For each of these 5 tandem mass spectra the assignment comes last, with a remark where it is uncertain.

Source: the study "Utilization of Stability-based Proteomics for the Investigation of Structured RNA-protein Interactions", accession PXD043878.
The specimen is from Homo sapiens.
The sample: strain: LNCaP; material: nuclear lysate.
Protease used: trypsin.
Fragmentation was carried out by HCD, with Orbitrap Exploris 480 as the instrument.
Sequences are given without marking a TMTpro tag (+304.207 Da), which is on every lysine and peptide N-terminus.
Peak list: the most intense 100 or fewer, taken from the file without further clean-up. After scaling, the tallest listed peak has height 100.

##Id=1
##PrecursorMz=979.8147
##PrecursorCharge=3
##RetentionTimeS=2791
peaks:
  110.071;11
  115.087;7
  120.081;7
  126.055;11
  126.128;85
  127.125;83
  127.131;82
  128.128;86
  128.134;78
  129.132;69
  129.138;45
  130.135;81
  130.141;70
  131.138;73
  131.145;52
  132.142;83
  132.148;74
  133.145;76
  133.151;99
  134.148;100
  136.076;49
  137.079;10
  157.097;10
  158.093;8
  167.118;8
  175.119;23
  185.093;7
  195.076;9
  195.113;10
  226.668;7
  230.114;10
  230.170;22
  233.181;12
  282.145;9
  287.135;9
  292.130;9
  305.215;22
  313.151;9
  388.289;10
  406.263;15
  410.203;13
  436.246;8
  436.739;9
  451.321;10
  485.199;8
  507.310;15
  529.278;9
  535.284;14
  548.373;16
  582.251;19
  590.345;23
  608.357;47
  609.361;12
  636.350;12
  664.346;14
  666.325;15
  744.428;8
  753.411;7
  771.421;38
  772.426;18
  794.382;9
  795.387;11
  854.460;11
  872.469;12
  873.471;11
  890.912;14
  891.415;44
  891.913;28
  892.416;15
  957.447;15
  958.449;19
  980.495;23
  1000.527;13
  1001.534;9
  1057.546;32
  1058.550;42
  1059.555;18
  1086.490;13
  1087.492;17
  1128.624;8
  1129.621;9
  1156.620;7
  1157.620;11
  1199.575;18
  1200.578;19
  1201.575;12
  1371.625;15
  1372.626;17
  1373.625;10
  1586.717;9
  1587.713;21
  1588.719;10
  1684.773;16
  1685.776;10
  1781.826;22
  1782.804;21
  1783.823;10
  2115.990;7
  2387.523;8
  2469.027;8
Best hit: unidentified

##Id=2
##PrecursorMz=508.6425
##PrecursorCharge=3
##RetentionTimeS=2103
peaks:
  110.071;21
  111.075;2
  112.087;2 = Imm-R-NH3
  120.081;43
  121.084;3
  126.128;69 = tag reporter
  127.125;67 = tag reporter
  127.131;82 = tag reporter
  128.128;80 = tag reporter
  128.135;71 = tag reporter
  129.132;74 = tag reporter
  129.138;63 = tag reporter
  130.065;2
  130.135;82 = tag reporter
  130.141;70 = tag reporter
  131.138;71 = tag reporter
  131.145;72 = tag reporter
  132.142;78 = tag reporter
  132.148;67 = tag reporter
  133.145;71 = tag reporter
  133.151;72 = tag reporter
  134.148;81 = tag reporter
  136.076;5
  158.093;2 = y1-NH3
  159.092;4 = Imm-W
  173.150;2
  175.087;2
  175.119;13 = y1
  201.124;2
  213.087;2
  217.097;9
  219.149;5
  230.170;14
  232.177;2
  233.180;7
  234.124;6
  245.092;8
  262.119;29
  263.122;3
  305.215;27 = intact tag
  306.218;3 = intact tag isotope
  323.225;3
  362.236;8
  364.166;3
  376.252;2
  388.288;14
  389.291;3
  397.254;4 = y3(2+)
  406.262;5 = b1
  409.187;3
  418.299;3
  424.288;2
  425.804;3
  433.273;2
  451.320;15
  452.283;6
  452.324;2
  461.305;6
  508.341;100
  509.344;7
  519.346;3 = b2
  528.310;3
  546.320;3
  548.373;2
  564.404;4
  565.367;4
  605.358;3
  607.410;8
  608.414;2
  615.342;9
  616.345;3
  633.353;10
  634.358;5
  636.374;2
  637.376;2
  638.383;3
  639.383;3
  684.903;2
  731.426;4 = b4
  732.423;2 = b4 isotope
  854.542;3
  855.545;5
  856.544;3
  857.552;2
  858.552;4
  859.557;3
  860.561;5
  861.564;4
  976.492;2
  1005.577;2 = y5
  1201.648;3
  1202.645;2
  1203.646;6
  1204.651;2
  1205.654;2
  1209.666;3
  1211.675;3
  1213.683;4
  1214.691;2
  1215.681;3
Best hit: TLPDWKR
Posterior probability: 0.60
Other possibilities: other (0.40)

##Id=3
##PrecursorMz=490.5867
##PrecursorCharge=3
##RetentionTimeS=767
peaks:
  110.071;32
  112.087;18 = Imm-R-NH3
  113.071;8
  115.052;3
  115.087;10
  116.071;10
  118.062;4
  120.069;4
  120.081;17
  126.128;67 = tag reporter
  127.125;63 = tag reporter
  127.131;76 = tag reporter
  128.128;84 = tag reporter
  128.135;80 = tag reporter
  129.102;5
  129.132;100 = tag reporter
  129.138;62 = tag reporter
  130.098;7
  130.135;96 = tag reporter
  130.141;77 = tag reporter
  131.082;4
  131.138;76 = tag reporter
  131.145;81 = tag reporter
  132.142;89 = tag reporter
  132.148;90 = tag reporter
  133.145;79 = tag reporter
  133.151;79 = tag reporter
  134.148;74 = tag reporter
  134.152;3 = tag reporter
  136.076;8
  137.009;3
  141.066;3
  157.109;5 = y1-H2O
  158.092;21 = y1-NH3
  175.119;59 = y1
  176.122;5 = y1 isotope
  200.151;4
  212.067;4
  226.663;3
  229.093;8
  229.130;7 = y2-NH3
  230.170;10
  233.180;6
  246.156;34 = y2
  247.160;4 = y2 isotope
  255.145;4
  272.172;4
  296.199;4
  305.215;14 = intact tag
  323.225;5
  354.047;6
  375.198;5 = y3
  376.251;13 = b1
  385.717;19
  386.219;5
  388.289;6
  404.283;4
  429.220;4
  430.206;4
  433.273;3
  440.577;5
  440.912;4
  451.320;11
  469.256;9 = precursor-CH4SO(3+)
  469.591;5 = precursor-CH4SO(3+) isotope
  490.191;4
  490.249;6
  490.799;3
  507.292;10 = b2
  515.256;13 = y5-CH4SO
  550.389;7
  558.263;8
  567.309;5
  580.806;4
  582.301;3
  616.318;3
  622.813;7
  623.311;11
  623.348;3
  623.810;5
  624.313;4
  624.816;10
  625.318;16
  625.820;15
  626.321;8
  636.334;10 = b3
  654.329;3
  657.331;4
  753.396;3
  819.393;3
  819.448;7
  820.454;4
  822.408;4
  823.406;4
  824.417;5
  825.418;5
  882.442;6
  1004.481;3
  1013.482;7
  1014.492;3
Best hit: AMEVRGM[Oxidation]EAR
Posterior probability: 0.60
Other possibilities: other (0.40)

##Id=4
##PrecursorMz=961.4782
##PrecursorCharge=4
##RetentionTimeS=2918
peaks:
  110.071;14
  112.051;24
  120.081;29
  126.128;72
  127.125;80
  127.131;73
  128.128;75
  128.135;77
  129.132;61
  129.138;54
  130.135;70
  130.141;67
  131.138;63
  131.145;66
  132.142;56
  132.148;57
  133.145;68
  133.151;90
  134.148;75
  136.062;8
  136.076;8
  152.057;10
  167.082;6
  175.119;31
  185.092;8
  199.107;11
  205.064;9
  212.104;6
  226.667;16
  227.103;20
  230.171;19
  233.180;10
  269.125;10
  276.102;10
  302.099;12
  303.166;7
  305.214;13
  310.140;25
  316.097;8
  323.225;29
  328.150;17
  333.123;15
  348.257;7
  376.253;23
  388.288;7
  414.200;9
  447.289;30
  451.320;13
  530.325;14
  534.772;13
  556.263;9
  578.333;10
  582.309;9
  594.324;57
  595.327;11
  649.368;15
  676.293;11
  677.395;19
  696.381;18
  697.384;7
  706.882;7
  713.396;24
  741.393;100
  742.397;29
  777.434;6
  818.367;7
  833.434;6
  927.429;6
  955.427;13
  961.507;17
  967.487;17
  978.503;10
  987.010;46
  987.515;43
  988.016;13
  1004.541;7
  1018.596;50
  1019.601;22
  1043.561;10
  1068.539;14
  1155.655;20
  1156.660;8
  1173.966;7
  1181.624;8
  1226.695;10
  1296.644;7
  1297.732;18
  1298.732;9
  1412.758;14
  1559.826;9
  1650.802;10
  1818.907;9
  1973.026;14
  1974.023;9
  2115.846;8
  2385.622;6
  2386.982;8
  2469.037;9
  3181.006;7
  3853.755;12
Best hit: no peptide assigned

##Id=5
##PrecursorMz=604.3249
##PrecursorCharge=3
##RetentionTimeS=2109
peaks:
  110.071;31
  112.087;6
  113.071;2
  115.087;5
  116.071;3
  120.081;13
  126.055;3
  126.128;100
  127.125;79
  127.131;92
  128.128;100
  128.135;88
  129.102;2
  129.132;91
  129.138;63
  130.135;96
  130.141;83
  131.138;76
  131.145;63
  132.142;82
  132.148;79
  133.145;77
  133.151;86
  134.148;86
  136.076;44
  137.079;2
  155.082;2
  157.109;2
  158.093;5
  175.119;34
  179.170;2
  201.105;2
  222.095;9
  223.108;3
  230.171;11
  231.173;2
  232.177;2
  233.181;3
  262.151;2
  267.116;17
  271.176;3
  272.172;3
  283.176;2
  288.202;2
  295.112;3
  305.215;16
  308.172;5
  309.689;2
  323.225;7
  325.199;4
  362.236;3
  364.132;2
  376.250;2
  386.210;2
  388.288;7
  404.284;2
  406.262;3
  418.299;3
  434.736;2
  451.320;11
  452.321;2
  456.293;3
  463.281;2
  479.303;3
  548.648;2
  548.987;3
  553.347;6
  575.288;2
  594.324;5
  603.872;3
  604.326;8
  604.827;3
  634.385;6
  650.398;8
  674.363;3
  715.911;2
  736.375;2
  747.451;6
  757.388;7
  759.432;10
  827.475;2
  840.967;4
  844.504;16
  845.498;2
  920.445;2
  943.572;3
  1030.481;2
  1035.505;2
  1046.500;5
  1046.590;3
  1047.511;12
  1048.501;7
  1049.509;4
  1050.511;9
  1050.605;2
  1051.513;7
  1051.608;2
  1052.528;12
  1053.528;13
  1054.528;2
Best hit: no peptide assigned